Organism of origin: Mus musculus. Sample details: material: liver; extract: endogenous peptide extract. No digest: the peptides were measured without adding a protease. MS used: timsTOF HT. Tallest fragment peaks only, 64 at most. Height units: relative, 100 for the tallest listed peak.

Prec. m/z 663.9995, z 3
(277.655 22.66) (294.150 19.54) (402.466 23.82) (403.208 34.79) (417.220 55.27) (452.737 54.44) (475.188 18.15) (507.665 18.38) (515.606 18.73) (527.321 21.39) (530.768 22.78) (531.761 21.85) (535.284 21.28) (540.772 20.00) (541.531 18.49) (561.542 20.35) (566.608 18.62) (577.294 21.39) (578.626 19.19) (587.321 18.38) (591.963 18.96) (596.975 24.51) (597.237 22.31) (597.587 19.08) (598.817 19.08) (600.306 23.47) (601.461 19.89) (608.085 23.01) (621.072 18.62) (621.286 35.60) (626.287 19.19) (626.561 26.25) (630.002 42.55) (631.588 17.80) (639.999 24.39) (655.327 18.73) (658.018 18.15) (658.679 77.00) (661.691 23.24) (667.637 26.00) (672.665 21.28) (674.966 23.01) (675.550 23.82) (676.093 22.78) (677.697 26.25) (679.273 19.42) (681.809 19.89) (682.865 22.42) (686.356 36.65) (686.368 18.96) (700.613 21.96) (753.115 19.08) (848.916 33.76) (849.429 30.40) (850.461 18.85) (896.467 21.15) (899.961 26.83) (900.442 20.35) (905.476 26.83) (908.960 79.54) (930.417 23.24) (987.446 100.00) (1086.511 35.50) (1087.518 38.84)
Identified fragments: 294.150 y_2 +FQ, 930.417 y_7, 987.446 y_8 +G, 1086.511 y_9 +V, 686.356 b_6, 417.220 b_7^2 +F, 452.737 b_8^2 +A, 848.916 b_15^2, 277.655 b_5-H2O^2, 1087.518 y_9+i
First choice: RVTQSNFAVGYKTDEFQ
Match confidence: probable
Chemical formula: C88H132N24O29; Error: +8.8 ppm; Matched intensity: 24%; Cleavages seen: 6 of 16; Protein: Non-selective voltage-gated ion channel VDAC1 (Vdac1, Q60932); Position in protein: 176-192; Protein's organism: Mus musculus; Order not fixed by the main ion series: R1-N6, Y11-E15, F16-Q17